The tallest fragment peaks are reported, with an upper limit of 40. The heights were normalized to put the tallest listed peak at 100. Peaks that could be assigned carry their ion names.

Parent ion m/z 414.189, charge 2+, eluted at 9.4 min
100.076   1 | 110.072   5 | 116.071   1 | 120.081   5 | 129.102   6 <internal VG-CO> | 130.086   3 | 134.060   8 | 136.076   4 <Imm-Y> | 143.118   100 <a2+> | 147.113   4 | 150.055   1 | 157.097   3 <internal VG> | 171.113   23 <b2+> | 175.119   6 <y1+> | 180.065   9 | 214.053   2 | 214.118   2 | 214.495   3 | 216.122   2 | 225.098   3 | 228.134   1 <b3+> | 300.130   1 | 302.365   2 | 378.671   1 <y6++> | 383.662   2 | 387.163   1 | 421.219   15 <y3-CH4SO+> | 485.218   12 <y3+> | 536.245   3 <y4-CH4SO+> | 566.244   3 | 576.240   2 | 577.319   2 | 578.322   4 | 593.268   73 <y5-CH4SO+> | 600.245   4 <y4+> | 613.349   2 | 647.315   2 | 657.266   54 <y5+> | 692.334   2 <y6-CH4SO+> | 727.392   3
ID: AVGDYM(+15.99)R (confidence 99%)
Molecular formula: C34H54N10O12S; Monoisotopic mass: 826.3643 Da; Explained intensity: 80%; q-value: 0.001; Source protein: Type 4 apparatus protein DotM (dotM, Q5ZYC7); Protein positions: 92-98; Species: Legionella pneumophila; Order taken from the database: Y5-M6

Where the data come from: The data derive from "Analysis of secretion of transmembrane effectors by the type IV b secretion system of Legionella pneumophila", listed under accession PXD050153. Species sampled: Legionella pneumophila. Proteins were digested with trypsin. Fragment spectra were generated by HCD and measured on Q Exactive.